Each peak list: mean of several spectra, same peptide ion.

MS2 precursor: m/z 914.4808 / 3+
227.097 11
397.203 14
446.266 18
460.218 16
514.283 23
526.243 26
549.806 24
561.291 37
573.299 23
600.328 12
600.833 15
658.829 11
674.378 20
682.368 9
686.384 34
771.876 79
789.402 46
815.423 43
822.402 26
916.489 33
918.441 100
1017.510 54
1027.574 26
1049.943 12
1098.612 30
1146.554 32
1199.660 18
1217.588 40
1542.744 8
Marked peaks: 446.27 is y4; 561.29 is y5; 674.38 is y6; 789.40 is y7; 918.44 is y8; 1017.51 is y9; 1146.55 is y10; 1217.59 is y11; 658.83 is y12²⁺; 1542.74 is y14; 771.88 is y14²⁺; 822.40 is y15²⁺; 460.22 is b4; 573.30 is b5; 686.38 is b6; 815.42 is b7; 1027.57 is b9; 1098.61 is b10; 1199.66 is b11; 227.10 is PE internal; 397.20 is PEVA internal; 526.24 is PEVAE internal
Best candidate: IAQM[Oxidation]IIEVIATPEVAEVEDLDATVR, 99%
Intensity explained: 85%
Bonds covered: 16 of 24
Order not fixed by the main ion series: I1-M4, V8-I9, P12-E13, A22-R25

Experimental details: Species of origin: Zea mays. Dissociation method: CID.